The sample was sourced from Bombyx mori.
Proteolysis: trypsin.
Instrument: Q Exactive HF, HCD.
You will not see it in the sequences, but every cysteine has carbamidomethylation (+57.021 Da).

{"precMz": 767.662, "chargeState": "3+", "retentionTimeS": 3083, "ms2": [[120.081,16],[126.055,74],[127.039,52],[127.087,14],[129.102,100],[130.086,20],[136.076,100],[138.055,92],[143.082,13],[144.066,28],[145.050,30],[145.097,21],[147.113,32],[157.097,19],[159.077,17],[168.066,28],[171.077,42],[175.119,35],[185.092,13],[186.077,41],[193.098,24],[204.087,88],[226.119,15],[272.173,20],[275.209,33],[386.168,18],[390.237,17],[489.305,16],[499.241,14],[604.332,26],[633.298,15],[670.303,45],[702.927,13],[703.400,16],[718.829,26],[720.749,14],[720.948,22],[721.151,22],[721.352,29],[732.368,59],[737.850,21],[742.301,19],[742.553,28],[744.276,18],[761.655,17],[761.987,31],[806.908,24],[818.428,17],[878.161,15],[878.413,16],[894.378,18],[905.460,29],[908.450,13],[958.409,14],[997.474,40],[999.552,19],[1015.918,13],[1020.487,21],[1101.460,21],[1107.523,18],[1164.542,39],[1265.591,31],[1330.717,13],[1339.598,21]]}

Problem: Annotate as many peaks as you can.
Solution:
* 129.102 = a2
* 130.086 = y1-NH3
* 136.076 = Y immonium
* 147.113 = y1
* 157.097 = b2
* 275.209 = y2
* 386.168 = b4
* 390.237 = y3
* 489.305 = y4
* 604.332 = y5
* 633.298 = y12++
* 703.400 = y6
* 744.276 = b7
* 761.655 = precursor-H2O+++
* 761.987 = precursor-NH3+++
* 818.428 = y7
* 894.378 = y16++
* 905.460 = y8
* 958.409 = y17++
* 1015.918 = y18++
* 1020.487 = y9
* 1101.460 = y20++
* 1107.523 = y10
* 1164.542 = y11
* 1265.591 = y12

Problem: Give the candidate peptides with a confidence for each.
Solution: VGNDQDDYETGSDSDVDVDKK
Posterior probability: 0.99

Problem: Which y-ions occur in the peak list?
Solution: y1, y2, y3, y4, y5, y6, y7, y8, y9, y10, y11, y12, y16, y17, y18 and y20.

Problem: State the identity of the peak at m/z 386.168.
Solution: Ion b4 is the peak at m/z 386.168: the first 4 residues (VGND), charge 1+.

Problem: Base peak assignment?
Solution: The peak at m/z 129.102 is the ion a2, which here means the first 2 residues (VG), charge 1+, minus CO.